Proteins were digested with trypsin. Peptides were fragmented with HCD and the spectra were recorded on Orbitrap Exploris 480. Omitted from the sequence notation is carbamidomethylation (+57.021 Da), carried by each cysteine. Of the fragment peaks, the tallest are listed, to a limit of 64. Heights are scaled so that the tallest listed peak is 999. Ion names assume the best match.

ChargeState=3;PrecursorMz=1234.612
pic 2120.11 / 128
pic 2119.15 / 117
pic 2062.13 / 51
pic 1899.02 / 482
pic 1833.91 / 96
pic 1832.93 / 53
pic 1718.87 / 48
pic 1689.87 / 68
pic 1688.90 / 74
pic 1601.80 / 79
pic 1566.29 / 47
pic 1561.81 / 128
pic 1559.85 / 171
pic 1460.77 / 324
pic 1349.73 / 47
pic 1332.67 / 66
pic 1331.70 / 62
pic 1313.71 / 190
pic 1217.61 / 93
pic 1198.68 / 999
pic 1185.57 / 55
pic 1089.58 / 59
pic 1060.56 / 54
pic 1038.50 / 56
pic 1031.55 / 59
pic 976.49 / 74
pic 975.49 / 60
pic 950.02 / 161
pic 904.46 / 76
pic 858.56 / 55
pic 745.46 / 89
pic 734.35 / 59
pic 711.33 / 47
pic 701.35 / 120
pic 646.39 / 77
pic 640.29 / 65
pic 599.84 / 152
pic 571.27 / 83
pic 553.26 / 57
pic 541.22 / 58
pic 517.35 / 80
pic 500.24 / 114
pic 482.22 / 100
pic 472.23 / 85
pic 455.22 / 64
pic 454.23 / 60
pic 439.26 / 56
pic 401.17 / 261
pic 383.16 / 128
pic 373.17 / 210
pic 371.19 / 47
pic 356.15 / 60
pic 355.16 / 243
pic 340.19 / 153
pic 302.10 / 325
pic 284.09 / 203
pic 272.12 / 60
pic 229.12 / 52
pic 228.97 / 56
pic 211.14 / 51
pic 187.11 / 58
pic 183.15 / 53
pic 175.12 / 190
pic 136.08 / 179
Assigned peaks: y1 +R at 175.12; y4 +TIK at 517.35; y5 +E at 646.39; y6 +V at 745.46; y10 at 1198.68; y10^2 at 599.84; y11 +D at 1313.71; y12 +F at 1460.77; y13 +V at 1559.85; y14 +E at 1688.90; y16 +PL at 1899.02; y16^2 at 950.02; y17^2 +Y at 1031.55; y28^2 at 1566.29; y29^2 +A at 1601.80; b3 +EGD at 302.10; b4 +V at 401.17; b5 +V at 500.24; b6 +A at 571.27; b3-H2O at 284.09; b4-H2O at 383.16; b5-H2O at 482.22; b6-H2O at 553.26; b7-H2O at 640.29; b8-H2O at 711.33; a4 at 373.17; internal PL-CO at 183.15; internal PL at 211.14; internal EV at 229.12; internal GDV at 272.12; internal PLE at 340.19; internal GDVV at 371.19; internal PLEV at 439.26; internal PNEI at 454.23; internal PLEVFD at 701.35; Y immonium at 136.08
Best candidate: EGDVVASASTSMATYLGYPLEVFDPNEIVETIKR (prob. 99%)
Molecular formula: C164H257N39O56S; Matched intensity: 72%; Backbone bonds with an ion: 15 of 33